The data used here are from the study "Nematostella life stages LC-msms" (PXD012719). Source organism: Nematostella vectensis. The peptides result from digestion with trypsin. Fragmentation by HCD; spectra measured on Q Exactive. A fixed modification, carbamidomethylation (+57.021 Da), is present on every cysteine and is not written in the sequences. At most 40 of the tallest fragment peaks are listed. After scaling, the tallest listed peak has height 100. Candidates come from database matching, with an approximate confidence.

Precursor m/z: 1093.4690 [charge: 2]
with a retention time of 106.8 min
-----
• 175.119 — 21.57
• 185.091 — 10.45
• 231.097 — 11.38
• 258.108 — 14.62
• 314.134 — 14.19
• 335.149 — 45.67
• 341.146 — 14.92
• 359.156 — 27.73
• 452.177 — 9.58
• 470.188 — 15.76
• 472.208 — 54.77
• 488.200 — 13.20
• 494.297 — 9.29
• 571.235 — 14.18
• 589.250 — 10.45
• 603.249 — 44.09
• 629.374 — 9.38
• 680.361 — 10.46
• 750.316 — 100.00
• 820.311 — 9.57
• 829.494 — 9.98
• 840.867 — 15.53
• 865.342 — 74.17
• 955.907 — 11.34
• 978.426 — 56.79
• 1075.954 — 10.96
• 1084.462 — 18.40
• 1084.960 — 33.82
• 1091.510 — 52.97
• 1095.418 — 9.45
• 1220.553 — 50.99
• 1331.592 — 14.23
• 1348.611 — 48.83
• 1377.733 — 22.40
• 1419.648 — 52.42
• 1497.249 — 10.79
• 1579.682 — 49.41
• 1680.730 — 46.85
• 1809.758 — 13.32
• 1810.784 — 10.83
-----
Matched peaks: 175.119 y1 +R, 335.149 y2 +C, 472.208 y3 +H, 603.249 y4 +M, 750.316 y5 +F, 865.342 y6 +D, 978.426 y7 +L, 1091.510 y8 +L, 1220.553 y9 +E, 1348.611 y10 +Q, 1419.648 y11 +A, 1579.682 y12 +C, 1680.730 y13 +T, 840.867 y13(2+), 1809.758 y14 +E, 955.907 y15(2+) +T, 1095.418 b10, 1331.592 y10-17, 258.108 b3-18, 359.156 b4-18, 488.200 b5-18, 589.250 b6-18, 820.311 b8-18, 1084.462 precursor-18(2+), 1084.960 precursor-17(2+), 231.097 internal TE
Possible identities:
1) SSTTETCAQELLDFMHCR: 0.99
PTMs: only the fixed ones
Theoretical neutral mass: 2184.9238 Da
Explained intensity: 84%
Organism: Nematostella vectensis
Neutral mass: 2184.923 Da